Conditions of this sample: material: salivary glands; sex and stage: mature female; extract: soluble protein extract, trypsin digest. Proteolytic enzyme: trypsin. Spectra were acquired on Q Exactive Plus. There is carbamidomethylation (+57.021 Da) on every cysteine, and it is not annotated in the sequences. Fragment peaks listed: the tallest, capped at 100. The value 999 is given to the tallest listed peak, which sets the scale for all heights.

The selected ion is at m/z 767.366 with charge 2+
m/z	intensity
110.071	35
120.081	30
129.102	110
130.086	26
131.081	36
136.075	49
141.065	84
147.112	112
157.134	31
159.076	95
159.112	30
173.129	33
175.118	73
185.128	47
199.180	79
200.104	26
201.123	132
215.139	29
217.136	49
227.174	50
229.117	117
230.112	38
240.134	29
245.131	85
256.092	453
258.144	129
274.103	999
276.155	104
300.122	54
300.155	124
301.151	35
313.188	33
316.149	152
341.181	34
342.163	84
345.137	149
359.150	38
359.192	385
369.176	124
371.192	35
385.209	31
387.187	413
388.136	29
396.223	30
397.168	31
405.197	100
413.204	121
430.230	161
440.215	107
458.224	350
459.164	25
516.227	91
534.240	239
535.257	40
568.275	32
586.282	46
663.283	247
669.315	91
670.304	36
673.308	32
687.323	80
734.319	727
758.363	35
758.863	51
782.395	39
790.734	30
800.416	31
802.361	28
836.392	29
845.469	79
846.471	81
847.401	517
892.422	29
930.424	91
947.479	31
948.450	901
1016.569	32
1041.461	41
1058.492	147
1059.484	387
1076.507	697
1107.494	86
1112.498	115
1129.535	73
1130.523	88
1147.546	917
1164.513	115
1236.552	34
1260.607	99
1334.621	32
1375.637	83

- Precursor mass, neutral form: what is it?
  The calculation (m/z − 1.00728) × 2 returns 1532.717 Da.

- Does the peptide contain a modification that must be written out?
  None to report.

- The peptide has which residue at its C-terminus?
  Lysine, i.e. K.

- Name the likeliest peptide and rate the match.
  ASDLAQTLAEEEEK
Confidence: 99%

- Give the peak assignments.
  y(1)-H2O = 129.102; y(1)-NH3 = 130.086; a(2) = 131.081; b(2)-H2O = 141.065; y(1) = 147.112; int(LA-CO) = 157.134; b(2) = 159.076; int(LA) = 185.128; int(AQ) = 200.104; int(DL-CO) = 201.123; int(TL) = 215.139; int(DL) = 229.117; int(QT) = 230.112; b(3)-H2O = 256.092; y(2)-H2O = 258.144; b(3) = 274.103; y(2) = 276.155; int(DLA) = 300.155; int(AQT) = 301.151; int(LAQ) = 313.188; int(SDL) = 316.149; a(4) = 359.192; b(4)-H2O = 369.176; b(4) = 387.187; int(EEE) = 388.136; y(3) = 405.197; a(5) = 430.230; b(5)-H2O = 440.215; b(5) = 458.224; y(4)-H2O = 516.227; y(4) = 534.240; b(6)-H2O = 568.275; b(6) = 586.282; y(5) = 663.283; b(7)-H2O = 669.315; b(7)-NH3 = 670.304; b(7) = 687.323; y(6) = 734.319; parent-H2O^2 = 758.363; parent-H2O^2 iso1 = 758.863; b(8) = 800.416; y(7) = 847.401; y(8) = 948.450; y(9)-H2O = 1058.492; y(9)-NH3 = 1059.484; y(9) = 1076.507; b(11)-NH3 = 1112.498; b(11) = 1129.535; y(10)-NH3 = 1130.523; y(10) = 1147.546